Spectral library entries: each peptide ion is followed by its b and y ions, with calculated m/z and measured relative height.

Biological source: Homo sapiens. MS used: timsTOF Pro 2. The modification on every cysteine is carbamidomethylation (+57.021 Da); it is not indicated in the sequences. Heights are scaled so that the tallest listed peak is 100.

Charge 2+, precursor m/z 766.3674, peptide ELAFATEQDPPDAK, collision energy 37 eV
243.134;25 (b2)
314.171;23 (b3)
430.230;14 (y4)
527.282;100 (y5)
532.277;21 (b5)
642.309;54 (y6)
762.367;31 (b7)
770.368;11 (y7)
899.411;10 (y8)
1000.458;10 (y9)
1071.495;41 (y10)
1218.564;40 (y11)
1289.601;10 (y12)

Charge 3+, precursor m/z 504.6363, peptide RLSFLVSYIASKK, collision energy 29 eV
275.208;41 (y2)
362.240;69 (y3)
398.732;24 (y7^2)
433.277;81 (y4)
504.293;100 (b4)
546.361;50 (y5)
617.377;85 (b5)
683.398;11 (b12^2)
709.424;38 (y6)
716.445;54 (b6)
796.456;25 (y7)
803.477;21 (b7)
895.525;10 (y8)
966.541;29 (b8)

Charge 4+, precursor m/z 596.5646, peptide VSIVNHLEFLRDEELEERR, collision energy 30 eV
331.220;39 (y2)
351.698;84 (y5^2)
460.263;24 (y3)
480.741;77 (y7^2)
538.254;88 (y8^2)
672.847;60 (y10^2)
702.389;30 (y5)
867.444;100 (y13^2)
935.974;71 (y14^2)
960.474;28 (y7)
992.995;25 (y15^2)
1075.501;65 (y8)